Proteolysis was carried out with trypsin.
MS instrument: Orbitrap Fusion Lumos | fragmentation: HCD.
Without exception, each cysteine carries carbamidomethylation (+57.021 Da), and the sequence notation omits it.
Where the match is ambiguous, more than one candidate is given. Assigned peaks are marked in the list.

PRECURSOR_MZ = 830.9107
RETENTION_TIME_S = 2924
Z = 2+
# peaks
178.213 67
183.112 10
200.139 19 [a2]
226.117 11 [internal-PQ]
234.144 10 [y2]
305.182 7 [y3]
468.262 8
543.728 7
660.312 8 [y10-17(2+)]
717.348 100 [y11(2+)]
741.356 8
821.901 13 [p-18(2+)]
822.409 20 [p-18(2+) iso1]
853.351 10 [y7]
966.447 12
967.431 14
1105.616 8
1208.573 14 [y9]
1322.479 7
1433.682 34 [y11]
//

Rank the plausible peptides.
* QVPQK(+114.04)LEQCMASK [99%]

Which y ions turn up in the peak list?
y2, y3, y7, y9 and y11.